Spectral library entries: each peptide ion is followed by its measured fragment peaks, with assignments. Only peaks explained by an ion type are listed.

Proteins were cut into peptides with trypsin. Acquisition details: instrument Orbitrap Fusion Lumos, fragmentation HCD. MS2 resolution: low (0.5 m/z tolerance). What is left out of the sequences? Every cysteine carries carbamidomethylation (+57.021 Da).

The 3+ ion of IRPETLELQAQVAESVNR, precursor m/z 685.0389
242.22 13 a2+
270.15 10 b2+
420.43 25 b7++
475.27 28 y4+
541.01 26 b9++
576.41 19 b10++
597.36 12 b5+
604.36 38 y5+
605.38 13 y5+ isotope
640.60 9 b11++
675.42 99 y6+
676.40 38 y6+ isotope
710.44 22 b6+
774.48 60 y7+
775.47 23 y7+ isotope
811.56 15 a7+
839.54 100 b7+
840.49 50 b7+ isotope
885.51 14 y8-NH3+
902.51 37 y8+
903.57 17 y8+ isotope
952.57 36 b8+
953.59 23 b8+ isotope
973.58 44 y9+
974.57 25 y9+ isotope
1080.65 26 b9+
1081.65 14 b9+ isotope
1151.71 20 b10+
1152.75 9 b10+ isotope
1279.76 16 b11+
Match confidence: high, 99%

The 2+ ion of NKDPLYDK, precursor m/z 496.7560
225.22 4 b2-H2O+
226.17 20 b2-NH3+
243.20 12 b2+
262.19 17 y2+
340.24 6 b3-H2O+
341.19 13 b3-NH3+
358.21 29 b3+
359.21 4 b3+ isotope
425.25 25 y3+
426.28 6 y3+ isotope
439.91 18 y7++
538.39 6 y4+
568.32 5 b5+
617.41 6 y5-H2O+
635.41 100 y5+
636.37 39 y5+ isotope
731.40 7 b6+
732.34 7 y6-H2O+
750.43 57 y6+
751.43 23 y6+ isotope
829.48 3 b7-NH3+
846.44 5 b7+
878.48 5 y7+
Match confidence: high, 99%

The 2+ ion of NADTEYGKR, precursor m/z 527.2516
158.07 32 a2+
169.04 4 b2-NH3+
175.15 10 y1+
186.05 27 b2+
284.16 4 b3-NH3+
301.14 8 b3+
360.31 12 y3+
361.32 2 y3+ isotope
377.43 14 y6++
384.27 3 b4-H2O+
385.22 3 b4-NH3+
402.19 5 b4+
434.96 22 y7++
461.43 12 y8-H2O++
470.41 34 y8++
513.23 2 b5-H2O+
518.62 28 prec-H2O++
523.38 30 y4+
524.36 8 y4+ isotope
634.38 3 y5-H2O+
652.42 25 y5+
653.37 8 y5+ isotope
735.42 3 y6-H2O+
753.47 48 y6+
754.41 22 y6+ isotope
850.46 8 y7-H2O+
868.48 100 y7+
869.45 45 y7+ isotope
921.52 2 y8-H2O+
939.52 12 y8+
940.51 7 y8+ isotope
Match confidence: high, 99%